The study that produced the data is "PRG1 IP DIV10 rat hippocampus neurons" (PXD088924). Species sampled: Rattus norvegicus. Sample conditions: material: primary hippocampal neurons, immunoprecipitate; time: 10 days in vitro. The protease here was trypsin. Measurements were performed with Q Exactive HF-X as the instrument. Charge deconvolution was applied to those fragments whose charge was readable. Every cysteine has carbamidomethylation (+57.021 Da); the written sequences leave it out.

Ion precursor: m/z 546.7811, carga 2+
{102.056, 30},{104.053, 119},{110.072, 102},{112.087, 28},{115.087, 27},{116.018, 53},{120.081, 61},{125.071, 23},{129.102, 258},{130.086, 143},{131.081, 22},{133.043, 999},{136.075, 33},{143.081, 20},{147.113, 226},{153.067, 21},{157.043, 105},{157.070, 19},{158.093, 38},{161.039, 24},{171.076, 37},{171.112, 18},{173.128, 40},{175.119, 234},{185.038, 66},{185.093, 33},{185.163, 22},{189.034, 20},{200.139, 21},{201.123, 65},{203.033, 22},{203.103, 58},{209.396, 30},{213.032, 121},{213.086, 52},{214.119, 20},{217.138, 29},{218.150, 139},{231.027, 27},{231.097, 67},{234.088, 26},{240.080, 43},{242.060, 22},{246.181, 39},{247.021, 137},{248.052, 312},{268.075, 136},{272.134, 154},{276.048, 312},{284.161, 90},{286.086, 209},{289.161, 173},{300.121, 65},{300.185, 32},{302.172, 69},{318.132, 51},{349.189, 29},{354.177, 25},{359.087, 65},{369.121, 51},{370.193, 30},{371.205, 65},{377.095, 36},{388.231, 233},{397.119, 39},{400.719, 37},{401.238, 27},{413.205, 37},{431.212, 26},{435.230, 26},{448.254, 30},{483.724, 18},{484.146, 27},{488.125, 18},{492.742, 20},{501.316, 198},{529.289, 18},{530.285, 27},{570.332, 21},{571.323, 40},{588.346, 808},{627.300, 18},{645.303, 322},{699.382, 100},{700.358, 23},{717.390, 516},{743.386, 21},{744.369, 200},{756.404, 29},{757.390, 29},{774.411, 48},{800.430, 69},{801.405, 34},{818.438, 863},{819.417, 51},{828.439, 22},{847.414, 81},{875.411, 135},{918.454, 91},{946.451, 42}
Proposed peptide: ERLMDVMAK
P(correct): 98%
PTMs: none
Chemical formula: C45H81N13O14S2
Mass error: +0.8 ppm
Backbone bonds with an ion: 4 of 8
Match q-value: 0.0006
Measured neutral mass: 1091.548 Da
Assignments: 102.056 [a1], 104.053 [imm(M)], 112.087 [imm(R-17)], 129.102 [y1-18], 130.086 [y1-17], 147.113 [y1], 200.139 [y2-18], 201.123 [y2-17], 218.150 [y2], 349.189 [y3], 448.254 [y4], 627.300 [b5-18], 645.303 [b5], 744.369 [b6], 847.414 [a7], 875.411 [b7], 918.454 [a8], 946.451 [b8]